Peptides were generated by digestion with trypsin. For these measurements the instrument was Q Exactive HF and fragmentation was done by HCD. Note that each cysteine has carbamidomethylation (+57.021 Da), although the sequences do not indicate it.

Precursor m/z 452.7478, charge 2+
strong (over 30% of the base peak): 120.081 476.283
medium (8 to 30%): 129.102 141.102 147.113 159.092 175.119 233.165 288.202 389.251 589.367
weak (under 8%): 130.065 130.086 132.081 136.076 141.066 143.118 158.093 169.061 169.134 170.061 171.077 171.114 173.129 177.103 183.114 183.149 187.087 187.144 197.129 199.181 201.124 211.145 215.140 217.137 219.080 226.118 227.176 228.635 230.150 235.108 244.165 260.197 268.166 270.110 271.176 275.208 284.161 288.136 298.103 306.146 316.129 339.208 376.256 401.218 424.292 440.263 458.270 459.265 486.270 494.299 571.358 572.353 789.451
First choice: (-17.03)-QGFLSTLR - confident
Elemental formula: C41H65N11O12 | Mass error: -0.4 ppm | Matched intensity: 62% | Cleavages seen: 6 of 7 | Precursor neutral mass: 903.481 Da
Interpreted peaks:
120.081 → imm. F
141.066 → a2
158.093 → y1-NH3
169.061 → b2
173.129 → internal LS-CO
175.119 → y1
183.114 → internal LS-H2O
187.144 → internal TL-CO
197.129 → internal TL-H2O
201.124 → internal LS
215.140 → internal TL
271.176 → y2-NH3
288.136 → a3
288.202 → y2
316.129 → b3
389.251 → y3
458.270 → y4-H2O
476.283 → y4
571.358 → y5-H2O
589.367 → y5